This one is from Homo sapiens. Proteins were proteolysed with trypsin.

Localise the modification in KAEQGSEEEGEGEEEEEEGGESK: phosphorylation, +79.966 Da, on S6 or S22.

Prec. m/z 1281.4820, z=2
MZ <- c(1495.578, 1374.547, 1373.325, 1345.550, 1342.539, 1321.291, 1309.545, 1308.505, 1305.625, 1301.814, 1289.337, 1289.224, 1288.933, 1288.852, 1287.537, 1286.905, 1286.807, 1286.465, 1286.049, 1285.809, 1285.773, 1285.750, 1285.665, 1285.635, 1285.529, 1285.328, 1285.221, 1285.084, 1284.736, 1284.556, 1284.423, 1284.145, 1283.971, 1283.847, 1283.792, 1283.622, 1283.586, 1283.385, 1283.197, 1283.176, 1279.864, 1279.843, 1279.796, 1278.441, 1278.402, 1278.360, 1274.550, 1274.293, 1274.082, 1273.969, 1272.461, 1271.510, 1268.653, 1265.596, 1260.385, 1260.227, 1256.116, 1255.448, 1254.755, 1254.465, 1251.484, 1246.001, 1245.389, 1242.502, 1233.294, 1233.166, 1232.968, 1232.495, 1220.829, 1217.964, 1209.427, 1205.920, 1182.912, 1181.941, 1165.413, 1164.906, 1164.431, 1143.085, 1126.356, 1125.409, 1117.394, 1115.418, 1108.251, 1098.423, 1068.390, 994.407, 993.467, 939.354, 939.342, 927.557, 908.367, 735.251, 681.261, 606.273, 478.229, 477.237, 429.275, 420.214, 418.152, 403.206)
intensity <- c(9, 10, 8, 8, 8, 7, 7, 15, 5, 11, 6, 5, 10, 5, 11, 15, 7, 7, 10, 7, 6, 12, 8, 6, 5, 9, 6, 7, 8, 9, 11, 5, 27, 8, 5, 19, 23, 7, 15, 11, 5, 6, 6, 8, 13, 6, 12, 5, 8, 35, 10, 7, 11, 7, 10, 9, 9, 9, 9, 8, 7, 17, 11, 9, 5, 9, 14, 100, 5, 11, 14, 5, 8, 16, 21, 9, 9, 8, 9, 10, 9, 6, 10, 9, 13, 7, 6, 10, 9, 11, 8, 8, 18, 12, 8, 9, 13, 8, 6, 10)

S6 accounts for y6 at 606.273, b6 at 681.261 and y12 at 1308.505, which S22 cannot do. S6 is the site: KAEQGS(+79.97)EEEGEGEEEEEEGGESK.

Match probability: 99%
Fragment ions:
y4	420.214
y5	477.237
y6	606.273
y11	1251.484
y12	1308.505
y20^2	1117.394
b6	681.261
b8	939.342
b9	1068.390
b10	1125.409
b11	1254.465
b21^2	1164.906
b13-H3PO4	1342.539
precursor-H3PO4^2	1232.495
precursor-H2O^2	1272.461
b21^2 M+1	1165.413